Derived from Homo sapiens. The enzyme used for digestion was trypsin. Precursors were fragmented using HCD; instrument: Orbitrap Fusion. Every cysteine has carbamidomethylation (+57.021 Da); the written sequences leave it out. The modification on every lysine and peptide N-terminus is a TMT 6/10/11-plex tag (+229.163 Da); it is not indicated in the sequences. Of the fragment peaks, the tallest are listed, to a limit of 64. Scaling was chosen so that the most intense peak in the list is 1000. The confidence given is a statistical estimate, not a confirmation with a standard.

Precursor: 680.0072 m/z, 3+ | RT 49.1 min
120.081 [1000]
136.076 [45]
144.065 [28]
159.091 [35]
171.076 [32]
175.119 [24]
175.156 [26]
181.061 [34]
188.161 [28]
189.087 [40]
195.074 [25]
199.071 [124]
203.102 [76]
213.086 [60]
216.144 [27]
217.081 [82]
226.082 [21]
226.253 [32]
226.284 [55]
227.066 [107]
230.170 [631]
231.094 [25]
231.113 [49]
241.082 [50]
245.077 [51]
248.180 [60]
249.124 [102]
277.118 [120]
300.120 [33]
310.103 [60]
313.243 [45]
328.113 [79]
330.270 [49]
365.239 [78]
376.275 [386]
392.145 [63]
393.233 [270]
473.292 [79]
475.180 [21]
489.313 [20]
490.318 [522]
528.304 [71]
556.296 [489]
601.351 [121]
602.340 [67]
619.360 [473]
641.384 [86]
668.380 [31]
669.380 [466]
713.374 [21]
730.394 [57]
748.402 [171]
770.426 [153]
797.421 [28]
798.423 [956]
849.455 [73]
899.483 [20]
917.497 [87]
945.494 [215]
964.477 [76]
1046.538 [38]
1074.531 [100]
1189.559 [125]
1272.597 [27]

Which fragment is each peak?
ion	m/z
y1+ +K	376.275
y2+ +N	490.318
y3+ +E	619.360
y4+ +E	748.402
y5+ +T	849.455
y6+ +D	964.477
b1+ +Y	393.233
b2+ +Y	556.296
b3+ +L	669.380
b4+ +E	798.423
b5+ +F	945.494
b6+ +E	1074.531
b7+ +D	1189.559
y2-NH3+	473.292
y3-H2O+	601.351
y3-NH3+	602.340
y4-H2O+	730.394
b8-H2O+	1272.597
a1+	365.239
a2+	528.304
a3+	641.384
a4+	770.426
a5+	917.497
a6+	1046.538
int(DT-CO)	189.087
int(DT-H2O)	199.071
int(DT)	217.081
int(ED-H2O)	227.066
int(ED)	245.077
int(EF-CO)	249.124
int(EF)	277.118
int(FED)	392.145
immonium F	120.081
immonium Y	136.076
intact tag	230.170

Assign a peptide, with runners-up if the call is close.
YYLEFEDTEENK
Estimated probability: 0.99

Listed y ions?
y1, y2, y3, y4, y5 and y6.

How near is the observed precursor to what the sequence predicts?
The expected m/z is 680.0068, making the error +0.6 ppm.